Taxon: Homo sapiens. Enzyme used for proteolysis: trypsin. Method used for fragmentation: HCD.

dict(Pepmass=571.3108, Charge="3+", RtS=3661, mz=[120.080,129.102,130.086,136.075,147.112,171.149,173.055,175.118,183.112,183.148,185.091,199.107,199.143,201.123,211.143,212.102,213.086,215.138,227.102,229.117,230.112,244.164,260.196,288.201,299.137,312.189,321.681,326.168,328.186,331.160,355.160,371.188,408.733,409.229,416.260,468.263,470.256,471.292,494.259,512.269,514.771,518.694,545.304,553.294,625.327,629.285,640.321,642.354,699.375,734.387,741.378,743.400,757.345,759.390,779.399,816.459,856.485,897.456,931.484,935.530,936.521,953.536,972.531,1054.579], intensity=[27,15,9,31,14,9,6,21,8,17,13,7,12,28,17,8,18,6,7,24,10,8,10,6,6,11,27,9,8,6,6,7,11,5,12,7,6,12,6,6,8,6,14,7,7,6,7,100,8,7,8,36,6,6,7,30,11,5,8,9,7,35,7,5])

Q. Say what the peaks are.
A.
mz,ion
175.12,y1
288.20,y2
416.26,y3
545.30,y4
642.35,y5
321.68,y5(2+)
743.40,y6
856.49,y7
953.54,y8
1054.58,y9
229.12,b2
328.19,b3
759.39,b7
625.33,y5-NH3
935.53,y8-H2O
936.52,y8-NH3
468.26,y8-H2O(2+)
512.27,b5-H2O
640.32,b6-H2O
741.38,b7-H2O
201.12,a2
183.15,int. PL-CO
199.11,int. TP
211.14,int. PL
212.10,int. TQ-H2O
215.14,int. LT
227.10,int. PE
230.11,int. TQ
312.19,int. TPL
331.16,int. TTQ
355.16,int. PEQ
371.19,int. EQL

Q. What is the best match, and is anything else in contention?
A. {"LDVTTQTPLTPEQLR": "99%"}

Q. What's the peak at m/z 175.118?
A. m/z 175.118, ion y1, the last residue (R), charge 1+.

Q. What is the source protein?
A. Alanine--tRNA ligase, mitochondrial (AARS2, Q5JTZ9), residues 664 to 678.

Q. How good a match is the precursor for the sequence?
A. The computed m/z is 571.3123; the error is therefore -2.7 ppm.